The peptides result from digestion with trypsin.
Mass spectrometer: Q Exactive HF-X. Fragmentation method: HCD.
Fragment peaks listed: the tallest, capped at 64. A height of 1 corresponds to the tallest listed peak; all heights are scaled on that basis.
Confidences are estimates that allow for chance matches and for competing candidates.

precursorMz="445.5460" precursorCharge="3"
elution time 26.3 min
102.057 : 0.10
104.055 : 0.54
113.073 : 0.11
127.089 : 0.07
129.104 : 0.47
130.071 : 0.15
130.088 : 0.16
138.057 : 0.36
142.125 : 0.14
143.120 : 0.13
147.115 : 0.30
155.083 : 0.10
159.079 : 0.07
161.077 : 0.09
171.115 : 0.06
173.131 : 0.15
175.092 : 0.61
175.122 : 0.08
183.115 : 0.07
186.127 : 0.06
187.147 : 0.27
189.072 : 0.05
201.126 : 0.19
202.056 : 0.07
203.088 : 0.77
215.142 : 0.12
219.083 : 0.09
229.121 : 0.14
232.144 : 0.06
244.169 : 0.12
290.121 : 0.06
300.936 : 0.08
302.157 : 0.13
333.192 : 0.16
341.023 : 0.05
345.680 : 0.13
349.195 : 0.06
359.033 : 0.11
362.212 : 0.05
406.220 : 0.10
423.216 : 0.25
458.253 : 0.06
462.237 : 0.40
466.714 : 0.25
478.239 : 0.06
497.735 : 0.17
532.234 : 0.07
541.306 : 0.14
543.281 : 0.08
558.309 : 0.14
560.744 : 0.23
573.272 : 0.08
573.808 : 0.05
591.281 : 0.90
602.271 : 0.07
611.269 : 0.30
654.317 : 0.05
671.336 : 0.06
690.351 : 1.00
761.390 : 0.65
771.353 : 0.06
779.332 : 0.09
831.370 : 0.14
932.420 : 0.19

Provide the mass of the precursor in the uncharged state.
1333.616 Da = 3 × (m/z − 1.00728).

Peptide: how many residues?
Peptide length = 11 residues.

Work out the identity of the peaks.
immonium M 104.06
y1-H2O 129.10
y1-NH3 130.09
y1 147.12
a2 187.15
b2 215.14
a3 244.17
int TGM 290.12
y3 406.22
y7(2+) 466.71
y8(2+) 532.23
y4 543.28
y9(2+) 560.74
y10-H2O(2+) 602.27
y10(2+) 611.27
y5-NH3 654.32
y5 671.34
y6 831.37
y7 932.42

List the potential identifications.
ITGMTC[Carbamidomethyl]QHC[Carbamidomethyl]VK
Match confidence: 0.99

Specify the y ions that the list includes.
y1, y3, y4, y5, y6, y7, y8, y9 and y10.

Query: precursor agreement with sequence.
From the calculated m/z, 445.5386, an error of +16.5 ppm follows.

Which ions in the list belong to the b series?
b2.

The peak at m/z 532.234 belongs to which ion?
m/z 532.234 = y8(2+); the last 8 residues (MTCQHCVK), charge 2+.